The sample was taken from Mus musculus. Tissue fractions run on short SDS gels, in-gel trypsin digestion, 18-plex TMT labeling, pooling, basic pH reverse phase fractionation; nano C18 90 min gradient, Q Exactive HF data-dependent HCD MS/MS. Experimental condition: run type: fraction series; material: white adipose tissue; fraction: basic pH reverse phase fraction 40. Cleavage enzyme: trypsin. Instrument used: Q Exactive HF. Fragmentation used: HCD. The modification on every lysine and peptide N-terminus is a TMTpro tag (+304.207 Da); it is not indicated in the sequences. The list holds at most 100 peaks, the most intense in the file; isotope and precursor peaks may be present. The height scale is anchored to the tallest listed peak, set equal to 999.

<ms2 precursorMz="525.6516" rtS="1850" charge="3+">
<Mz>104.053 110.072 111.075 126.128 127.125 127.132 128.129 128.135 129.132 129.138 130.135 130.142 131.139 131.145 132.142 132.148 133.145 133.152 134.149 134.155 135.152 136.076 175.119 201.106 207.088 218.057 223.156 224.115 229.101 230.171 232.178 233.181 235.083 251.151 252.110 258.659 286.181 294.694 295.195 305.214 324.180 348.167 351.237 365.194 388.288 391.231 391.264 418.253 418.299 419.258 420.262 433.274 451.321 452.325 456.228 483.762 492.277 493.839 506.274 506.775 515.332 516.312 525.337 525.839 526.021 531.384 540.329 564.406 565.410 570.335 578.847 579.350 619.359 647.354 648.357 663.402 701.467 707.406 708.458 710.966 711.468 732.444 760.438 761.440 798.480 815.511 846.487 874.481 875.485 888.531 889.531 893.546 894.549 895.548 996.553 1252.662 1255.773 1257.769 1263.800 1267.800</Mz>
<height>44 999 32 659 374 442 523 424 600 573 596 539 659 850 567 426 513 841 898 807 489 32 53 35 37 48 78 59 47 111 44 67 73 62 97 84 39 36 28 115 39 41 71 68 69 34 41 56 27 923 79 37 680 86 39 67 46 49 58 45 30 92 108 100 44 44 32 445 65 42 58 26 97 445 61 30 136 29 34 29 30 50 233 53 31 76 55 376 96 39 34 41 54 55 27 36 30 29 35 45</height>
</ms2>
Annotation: Imm-H = 110.072 | b1 = 419.258 | reporter ion = 134.149 | reporter ion = 131.145 | reporter ion = 133.152 | reporter ion = 134.155 | y1 = 451.321 | reporter ion = 126.128 | reporter ion = 131.139 | reporter ion = 129.132 | reporter ion = 130.135 | reporter ion = 129.138 | reporter ion = 132.142 | reporter ion = 130.142 | reporter ion = 128.129 | reporter ion = 133.145 | reporter ion = 135.152 | b3 = 647.354 | y2 = 564.406 | reporter ion = 127.132 | reporter ion = 132.148 | reporter ion = 128.135 | b5 = 874.481 | reporter ion = 127.125 | b4 = 760.438 | y3 = 701.467 | cleaved tag = 305.214 | a3 = 619.359 | NH internal = 252.110 | b5+i = 875.485 | b2 = 516.312 | y1+i = 452.325 | b1+i = 420.262 | HL-CO internal = 223.156 | y4 = 815.511 | y3^2 = 351.237 | LNH internal = 365.194 | y2+i = 565.410 | HL internal = 251.151 | b3+i = 648.357 | NH-CO internal = 224.115 | b6^2 = 506.274 | y7^2 = 578.847 | a5 = 846.487 | b4+i = 761.440 | a4 = 732.444 | PM internal = 229.101 | b6^2+i = 506.775 | Imm-M = 104.053 | y7-NH3^2 = 570.335 | a1 = 391.264 | PMLN internal = 456.228 | PM-CO internal = 201.106 | Imm-H+i = 111.075 | y4-NH3 = 798.480 | y7^2+i = 579.350
What it could be:
  NPMLNHLK 99%
Mods: only the fixed ones | Calculated mass: 1573.9260 Da | Cleavages seen: 7 of 7 | Measured neutral mass: 1573.933 Da | Order taken from the database: none